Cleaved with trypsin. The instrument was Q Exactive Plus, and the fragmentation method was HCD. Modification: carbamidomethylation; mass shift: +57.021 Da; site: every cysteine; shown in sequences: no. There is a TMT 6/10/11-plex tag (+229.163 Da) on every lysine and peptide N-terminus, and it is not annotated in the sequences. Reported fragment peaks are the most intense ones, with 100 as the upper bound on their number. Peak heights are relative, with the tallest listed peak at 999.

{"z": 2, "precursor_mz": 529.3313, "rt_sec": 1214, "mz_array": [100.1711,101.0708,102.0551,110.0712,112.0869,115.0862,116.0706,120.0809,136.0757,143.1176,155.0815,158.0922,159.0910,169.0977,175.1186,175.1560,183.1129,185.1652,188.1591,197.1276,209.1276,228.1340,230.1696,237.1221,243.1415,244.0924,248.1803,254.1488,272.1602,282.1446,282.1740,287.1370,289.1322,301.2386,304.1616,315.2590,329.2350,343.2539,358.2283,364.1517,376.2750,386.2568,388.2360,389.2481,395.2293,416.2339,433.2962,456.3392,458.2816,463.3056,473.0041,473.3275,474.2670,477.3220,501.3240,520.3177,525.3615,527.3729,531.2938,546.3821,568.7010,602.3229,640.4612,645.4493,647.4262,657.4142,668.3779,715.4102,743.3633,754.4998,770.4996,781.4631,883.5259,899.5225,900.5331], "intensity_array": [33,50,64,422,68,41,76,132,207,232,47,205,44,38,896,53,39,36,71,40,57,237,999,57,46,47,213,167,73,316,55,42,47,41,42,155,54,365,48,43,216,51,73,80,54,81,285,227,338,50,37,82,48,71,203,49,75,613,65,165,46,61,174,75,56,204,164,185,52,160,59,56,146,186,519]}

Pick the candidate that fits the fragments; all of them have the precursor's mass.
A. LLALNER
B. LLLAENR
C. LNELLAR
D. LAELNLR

Answer: A

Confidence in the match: very strong
Ion assignments: cleaved tag = 230.1696, y_1 = 175.1186, b_3 = 527.3729, b_1 = 343.2539, b_2 = 456.3392, y_1-NH3 = 158.0922, y_6 = 715.4102, b_4 = 640.4612, b_5 = 754.4998, a_1 = 315.2590, immonium R-NH3 = 112.0869, y_4 = 531.2938, immonium E = 102.0551, y_5 = 602.3229, precursor-H2O(2+) = 520.3177, y_2-NH3 = 287.1370, y_2 = 304.1616